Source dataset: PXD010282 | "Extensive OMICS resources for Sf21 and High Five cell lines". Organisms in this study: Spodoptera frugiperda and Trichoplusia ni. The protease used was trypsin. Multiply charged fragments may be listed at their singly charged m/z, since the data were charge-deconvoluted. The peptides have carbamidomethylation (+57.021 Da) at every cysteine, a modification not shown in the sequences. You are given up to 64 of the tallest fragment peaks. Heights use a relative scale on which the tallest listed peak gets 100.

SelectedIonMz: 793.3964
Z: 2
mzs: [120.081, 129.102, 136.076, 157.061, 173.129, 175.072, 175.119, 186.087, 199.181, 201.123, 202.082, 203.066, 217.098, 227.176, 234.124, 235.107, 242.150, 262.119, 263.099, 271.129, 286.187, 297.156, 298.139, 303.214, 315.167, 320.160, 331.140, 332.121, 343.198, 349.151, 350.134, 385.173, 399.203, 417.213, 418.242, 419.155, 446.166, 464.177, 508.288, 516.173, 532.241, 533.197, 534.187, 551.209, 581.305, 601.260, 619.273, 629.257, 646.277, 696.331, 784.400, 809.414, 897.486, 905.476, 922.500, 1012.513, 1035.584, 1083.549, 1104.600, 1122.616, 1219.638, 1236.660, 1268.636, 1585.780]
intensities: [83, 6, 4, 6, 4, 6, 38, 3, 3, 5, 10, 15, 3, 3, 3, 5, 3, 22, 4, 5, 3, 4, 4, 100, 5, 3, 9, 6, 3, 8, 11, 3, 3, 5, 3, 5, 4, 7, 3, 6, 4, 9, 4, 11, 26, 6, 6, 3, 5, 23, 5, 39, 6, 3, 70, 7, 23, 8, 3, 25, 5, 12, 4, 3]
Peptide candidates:
* SDFNSILLDYDKR (firm)
Monoisotopic mass: 1584.7784 Da
Intensity explained: 84%
Observed mass: 1584.778 Da
Order not shown by the fragments: S1-D2
Peak annotations: 120.081 imm. F | 136.076 imm. Y | 173.129 internal SI-CO | 175.072 a2 | 175.119 y1 | 199.181 internal IL-CO | 201.123 internal SI | 202.082 internal NS | 203.066 b2 | 227.176 internal IL | 234.124 internal FN-CO | 262.119 internal FN | 286.187 y2-NH3 | 297.156 internal NSI-H2O | 303.214 y2 | 315.167 internal NSI | 331.140 internal FNS-H2O | 332.121 b3-H2O | 349.151 internal FNS | 350.134 b3 | 418.242 y3 | 446.166 b4-H2O | 464.177 b4 | 533.197 b5-H2O | 534.187 b5-NH3 | 551.209 b5 | 581.305 y4 | 646.277 b6-H2O | 696.331 y5 | 809.414 y6 | 905.476 y7-NH3 | 922.500 y7 | 1035.584 y8 | 1104.600 y9-H2O | 1122.616 y9 | 1219.638 y10-NH3 | 1236.660 y10 | 1585.780 precursor